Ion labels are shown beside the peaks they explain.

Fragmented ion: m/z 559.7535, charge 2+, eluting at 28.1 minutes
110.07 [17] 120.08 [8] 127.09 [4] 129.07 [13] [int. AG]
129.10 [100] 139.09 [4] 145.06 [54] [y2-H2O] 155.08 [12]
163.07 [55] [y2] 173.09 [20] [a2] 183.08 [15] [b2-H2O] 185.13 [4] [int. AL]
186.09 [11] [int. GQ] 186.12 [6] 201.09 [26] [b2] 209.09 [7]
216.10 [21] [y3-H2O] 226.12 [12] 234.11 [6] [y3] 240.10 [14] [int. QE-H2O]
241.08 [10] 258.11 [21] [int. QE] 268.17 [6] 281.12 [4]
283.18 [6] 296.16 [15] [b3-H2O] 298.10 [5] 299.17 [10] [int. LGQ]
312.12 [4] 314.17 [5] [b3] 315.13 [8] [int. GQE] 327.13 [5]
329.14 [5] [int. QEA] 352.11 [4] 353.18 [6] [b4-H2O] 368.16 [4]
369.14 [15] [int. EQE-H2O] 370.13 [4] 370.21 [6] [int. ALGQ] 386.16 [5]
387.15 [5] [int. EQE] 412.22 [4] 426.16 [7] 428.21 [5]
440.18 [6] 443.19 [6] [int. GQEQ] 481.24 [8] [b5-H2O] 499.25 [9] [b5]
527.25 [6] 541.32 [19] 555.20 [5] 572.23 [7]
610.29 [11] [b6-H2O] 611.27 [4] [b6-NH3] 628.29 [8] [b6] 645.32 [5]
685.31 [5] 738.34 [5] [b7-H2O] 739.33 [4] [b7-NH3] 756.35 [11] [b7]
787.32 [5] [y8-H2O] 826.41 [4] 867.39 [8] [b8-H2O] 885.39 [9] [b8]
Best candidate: EALGQEQEAGS (99%)
PTMs: none | Molecular formula: C44H71N13O21 | Precursor mass error: +3.3 ppm | Matched intensity: 58% | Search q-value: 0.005 | Protein match: PRA1 family protein 2 (PRAF2, O60831) | Residues: 168-178 | Organism: Homo sapiens | Measured neutral mass: 1117.492 Da

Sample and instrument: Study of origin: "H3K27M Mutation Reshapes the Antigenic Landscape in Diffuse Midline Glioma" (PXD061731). The sample material stems from Homo sapiens. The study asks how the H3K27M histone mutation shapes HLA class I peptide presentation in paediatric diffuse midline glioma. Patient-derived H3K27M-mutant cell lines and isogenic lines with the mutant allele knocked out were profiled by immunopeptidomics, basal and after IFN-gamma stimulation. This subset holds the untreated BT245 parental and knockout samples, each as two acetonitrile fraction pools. The sample: strain: BT245; material: cells; genotype: H3K27M knockout (mutant H3F3A allele disrupted); health: diffuse midline glioma, H3K27-altered; treatment: untreated; medium: tumour stem medium; extract: HLA class I immunoprecipitation (W6/32). No digest: the peptides were measured without adding a protease. Setup: Orbitrap Exploris 480, HCD.